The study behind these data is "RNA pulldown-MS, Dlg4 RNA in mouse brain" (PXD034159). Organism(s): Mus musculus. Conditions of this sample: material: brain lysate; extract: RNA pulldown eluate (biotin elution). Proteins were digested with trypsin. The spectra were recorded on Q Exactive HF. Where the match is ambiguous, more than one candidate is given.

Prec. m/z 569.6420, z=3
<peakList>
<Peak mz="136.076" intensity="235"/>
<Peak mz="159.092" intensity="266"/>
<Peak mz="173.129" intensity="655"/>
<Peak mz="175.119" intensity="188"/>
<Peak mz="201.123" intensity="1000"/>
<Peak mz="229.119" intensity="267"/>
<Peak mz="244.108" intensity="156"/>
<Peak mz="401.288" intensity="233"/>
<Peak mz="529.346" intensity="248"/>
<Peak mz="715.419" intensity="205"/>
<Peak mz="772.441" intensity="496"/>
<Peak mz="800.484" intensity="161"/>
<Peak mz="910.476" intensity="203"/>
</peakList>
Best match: TVYETLDIGWQLLR, fairly high, 90%
Mods: none | Cleavages seen: 6 of 13 | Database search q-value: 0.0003 | Taxon: Mus musculus | Neutral mass: 1705.904 Da | Residues whose order the peaks leave open: T1-V2, Y3-I8
Fragment matches:
175.119 y1
401.288 y3
529.346 y4
715.419 y5
772.441 y6
201.123 b2
173.129 a2
229.119 int. LD
244.108 int. GW
136.076 immonium Y
159.092 immonium W